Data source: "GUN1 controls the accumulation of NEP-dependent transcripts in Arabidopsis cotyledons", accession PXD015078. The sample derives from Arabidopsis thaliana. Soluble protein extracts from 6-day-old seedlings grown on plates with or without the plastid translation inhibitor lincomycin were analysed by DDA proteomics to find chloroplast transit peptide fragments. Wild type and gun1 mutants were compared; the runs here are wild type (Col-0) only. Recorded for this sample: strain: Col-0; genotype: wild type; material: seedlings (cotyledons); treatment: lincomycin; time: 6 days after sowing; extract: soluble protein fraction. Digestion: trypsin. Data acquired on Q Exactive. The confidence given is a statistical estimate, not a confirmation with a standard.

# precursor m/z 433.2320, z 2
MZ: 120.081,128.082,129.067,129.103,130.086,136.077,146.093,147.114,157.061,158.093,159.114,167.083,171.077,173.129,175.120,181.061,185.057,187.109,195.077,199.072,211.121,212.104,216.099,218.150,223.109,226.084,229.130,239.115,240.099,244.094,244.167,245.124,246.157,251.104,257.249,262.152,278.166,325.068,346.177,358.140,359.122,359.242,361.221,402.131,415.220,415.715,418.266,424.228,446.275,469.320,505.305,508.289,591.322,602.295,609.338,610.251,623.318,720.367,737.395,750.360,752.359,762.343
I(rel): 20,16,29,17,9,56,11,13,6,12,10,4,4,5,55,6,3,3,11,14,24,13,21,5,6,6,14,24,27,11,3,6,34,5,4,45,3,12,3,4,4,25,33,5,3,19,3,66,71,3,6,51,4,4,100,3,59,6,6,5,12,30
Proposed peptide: QQYSLAR [firm]
Mods: none
Formula: C37H60N12O12
Backbone bonds with an ion: 6 of 6
Order not shown by the fragments: none
Peak identities:
609.338 → y5
446.275 → y4
424.228 → p-H2O++
136.077 → imm. Y
175.120 → y1
246.157 → y2
240.099 → b2-NH3
359.242 → y3
239.115 → b2-H2O
229.130 → a2
158.093 → y1-NH3
223.109 → YS-CO internal
720.367 → y6-NH3
737.395 → y6
251.104 → YS internal
602.295 → b5-H2O
591.322 → y5-H2O